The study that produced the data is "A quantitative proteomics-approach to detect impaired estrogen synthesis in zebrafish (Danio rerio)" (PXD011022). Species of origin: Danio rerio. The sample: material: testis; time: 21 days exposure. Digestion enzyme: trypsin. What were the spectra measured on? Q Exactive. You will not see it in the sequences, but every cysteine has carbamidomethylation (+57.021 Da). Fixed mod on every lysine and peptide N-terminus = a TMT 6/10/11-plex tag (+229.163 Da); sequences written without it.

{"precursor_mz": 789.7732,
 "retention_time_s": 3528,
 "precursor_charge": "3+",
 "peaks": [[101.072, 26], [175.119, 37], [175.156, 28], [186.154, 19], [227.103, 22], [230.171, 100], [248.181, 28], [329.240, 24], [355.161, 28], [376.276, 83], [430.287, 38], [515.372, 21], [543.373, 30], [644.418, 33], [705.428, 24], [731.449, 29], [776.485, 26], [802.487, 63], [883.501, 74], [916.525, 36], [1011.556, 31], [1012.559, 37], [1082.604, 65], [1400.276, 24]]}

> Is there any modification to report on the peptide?
No, there is none to report.

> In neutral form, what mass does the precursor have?
Applying (m/z − 1.00728) × 3 yields 2366.298 Da.

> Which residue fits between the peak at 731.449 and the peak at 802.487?
It works out to 71.038, which fits alanine (A) (residue mass 71.037).

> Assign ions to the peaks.
175.12 = y1; 883.50 = y7; 1011.56 = y9; 1082.60 = y10; 329.24 = b1; 430.29 = b2; 543.37 = b3; 644.42 = b4; 731.45 = b5; 802.49 = b6; 916.53 = b7; 515.37 = a3; 227.10 = PE internal; 355.16 = PEQ internal; 101.07 = imm(Q); 230.17 = intact tag; 1012.56 = y9 M+1

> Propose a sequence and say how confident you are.
VTLTSANQQLAGAPEQLLQR (99%)

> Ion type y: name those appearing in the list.
y1, y7, y9 and y10.

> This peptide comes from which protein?
Perilipin (plin3, F1QGJ3), residues 260 to 279.